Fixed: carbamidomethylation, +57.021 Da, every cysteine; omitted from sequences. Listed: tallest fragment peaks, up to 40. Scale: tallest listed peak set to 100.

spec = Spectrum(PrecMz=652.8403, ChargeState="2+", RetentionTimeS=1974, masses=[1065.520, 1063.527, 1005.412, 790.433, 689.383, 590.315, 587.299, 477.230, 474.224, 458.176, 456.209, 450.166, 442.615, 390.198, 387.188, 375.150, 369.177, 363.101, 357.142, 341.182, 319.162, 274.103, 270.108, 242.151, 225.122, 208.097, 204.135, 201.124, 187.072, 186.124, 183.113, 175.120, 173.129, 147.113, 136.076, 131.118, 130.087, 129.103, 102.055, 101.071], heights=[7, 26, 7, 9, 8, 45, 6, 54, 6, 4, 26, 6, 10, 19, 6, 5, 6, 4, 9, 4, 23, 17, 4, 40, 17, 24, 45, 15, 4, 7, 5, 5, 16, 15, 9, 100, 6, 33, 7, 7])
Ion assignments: 101.071 (immonium Q); 102.055 (immonium E); 129.103 (y1-H2O); 130.087 (y1-NH3); 147.113 (y1); 173.129 (int TV-CO); 183.113 (int TV-H2O); 186.124 (y2-H2O); 187.072 (int GE); 201.124 (int TV); 204.135 (y2); 225.122 (b2-NH3); 242.151 (b2); 274.103 (int SGE); 319.162 (y3); 369.177 (b4-NH3); 375.150 (int SGET); 387.188 (int GETV); 390.198 (y4); 477.230 (y5); 590.315 (y6); 689.383 (y7); 790.433 (y8); 1063.527 (y11)
Proposed peptide: LQSGETVLSADGK
Confidence in the match: almost certain, 99%
Intensity explained: 65%
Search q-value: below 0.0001
Residues the ladder does not order: L1-Q2, S3-E5

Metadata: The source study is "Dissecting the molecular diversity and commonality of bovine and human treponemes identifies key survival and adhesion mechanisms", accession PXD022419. Sample conditions: material: cell pellet. enzyme=trypsin. For these measurements the instrument was Q Exactive.